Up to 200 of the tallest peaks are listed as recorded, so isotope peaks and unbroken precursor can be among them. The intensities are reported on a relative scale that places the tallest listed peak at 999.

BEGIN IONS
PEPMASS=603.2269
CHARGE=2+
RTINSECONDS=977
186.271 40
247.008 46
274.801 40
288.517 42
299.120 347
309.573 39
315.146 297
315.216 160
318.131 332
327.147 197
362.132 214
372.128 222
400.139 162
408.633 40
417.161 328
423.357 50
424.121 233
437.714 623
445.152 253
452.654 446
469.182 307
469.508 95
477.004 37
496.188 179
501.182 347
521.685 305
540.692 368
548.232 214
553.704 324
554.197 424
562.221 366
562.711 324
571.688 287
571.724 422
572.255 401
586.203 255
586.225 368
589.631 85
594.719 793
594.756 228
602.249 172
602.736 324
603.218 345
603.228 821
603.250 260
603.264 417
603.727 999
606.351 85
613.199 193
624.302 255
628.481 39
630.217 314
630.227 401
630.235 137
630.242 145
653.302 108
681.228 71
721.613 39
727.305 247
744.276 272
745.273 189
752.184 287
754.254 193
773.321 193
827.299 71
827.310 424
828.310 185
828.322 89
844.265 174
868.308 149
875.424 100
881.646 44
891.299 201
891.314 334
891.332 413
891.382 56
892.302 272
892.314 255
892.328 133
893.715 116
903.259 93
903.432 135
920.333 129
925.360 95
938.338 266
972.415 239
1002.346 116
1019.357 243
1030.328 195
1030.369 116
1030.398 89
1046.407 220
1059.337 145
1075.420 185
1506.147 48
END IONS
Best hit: WQM[Oxidation]NPY[Phospho]DR
Conf.: 0.99
Lower-ranked matches: n/a
Elemental formula: C49H69N14O18PS; Calculated mass: 1204.4373 Da; Mass error: +1.6 ppm; Explained intensity: 26%; Bond coverage: 4 of 7; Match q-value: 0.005; From protein: ATP-dependent RNA helicase DDX1 (DDX1, Q92499); Observed mass: 1204.439 Da; Order not fixed by the main ion series: P5-R8
Assigned peaks: 315.146: b2+ | 445.152: b3-NH3+ | 501.182: y7-H2O++ | 594.719: prec-NH3++ | 603.228: prec++ | 603.727: prec++ isotope | 613.199: y4-NH3+ | 630.227: y4+ | 744.276: y5+ | 745.273: y5+ isotope | 827.310: y6-CH4SO+ | 828.310: y6-CH4SO+ isotope | 891.299: y6+ | 1002.346: y7-NH3+ | 1019.357: y7+

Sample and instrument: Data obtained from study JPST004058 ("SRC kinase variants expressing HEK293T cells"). The specimen is from Homo sapiens. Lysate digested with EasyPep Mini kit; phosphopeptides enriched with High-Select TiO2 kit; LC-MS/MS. Conditions of this sample: strain: HEK293T; material: cell lysate; extract: TiO2 phosphopeptide enrichment. Digestion was done with trypsin.